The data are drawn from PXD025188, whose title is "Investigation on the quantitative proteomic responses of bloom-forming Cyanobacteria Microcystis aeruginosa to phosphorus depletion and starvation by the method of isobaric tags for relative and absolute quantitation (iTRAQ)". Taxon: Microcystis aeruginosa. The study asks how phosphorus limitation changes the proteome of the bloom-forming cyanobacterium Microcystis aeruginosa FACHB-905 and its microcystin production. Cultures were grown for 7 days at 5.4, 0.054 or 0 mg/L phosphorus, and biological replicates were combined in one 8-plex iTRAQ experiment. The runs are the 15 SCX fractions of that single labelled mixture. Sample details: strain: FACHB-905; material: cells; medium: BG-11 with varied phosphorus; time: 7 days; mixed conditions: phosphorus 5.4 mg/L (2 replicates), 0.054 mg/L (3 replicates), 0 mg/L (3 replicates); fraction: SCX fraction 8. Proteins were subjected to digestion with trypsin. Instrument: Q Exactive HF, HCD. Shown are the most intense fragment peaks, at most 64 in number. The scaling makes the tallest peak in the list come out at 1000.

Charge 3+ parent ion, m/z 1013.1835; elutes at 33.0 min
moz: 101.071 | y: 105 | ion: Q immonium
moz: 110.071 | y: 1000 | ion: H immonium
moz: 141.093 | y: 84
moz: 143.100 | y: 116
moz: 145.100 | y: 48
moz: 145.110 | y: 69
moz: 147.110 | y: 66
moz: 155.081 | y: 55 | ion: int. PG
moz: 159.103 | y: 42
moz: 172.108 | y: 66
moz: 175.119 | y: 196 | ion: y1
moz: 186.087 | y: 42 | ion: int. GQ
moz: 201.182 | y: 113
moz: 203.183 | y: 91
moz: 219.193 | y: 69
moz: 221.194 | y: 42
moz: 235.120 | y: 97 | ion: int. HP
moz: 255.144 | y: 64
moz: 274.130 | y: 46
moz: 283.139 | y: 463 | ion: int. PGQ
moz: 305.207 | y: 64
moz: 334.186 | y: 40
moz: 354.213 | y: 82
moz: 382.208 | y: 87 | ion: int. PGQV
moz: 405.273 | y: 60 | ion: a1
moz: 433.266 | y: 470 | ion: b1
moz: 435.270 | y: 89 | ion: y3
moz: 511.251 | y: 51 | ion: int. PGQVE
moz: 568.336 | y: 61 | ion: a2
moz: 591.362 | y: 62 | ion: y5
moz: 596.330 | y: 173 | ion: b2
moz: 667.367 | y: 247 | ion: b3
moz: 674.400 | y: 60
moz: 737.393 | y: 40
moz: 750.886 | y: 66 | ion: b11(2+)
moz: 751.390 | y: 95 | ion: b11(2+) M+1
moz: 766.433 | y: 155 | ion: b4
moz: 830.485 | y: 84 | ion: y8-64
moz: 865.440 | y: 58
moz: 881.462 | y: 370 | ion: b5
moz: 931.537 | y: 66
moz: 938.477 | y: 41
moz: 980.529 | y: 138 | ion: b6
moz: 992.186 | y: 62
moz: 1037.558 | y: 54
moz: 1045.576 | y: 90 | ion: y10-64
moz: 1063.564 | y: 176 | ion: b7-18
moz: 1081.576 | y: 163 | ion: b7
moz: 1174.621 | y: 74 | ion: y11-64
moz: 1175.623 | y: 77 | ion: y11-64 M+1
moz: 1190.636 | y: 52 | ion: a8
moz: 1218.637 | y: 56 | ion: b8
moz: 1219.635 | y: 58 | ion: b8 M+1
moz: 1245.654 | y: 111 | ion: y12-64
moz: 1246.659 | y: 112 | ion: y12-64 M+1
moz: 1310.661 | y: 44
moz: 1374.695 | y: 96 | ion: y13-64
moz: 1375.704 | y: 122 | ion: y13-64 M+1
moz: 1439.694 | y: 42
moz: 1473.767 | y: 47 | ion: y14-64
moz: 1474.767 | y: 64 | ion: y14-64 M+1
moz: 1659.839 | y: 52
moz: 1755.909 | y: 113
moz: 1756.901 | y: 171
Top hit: [iTRAQ8plex]-QYAVDVTHPGQVEAENTGVM[Oxidation]GVFLR
Certainty: confident
Also possible: none
PTMs: an iTRAQ 8-plex tag on the N-terminus and oxidation on M20; Matched intensity: 74%; Source protein: Probable phosphoketolase (MAE_34870, B0JMM4); Protein's organism: Microcystis aeruginosa; Order taken from the database: P9-Q11, V12-M20, G21-V22, F23-L24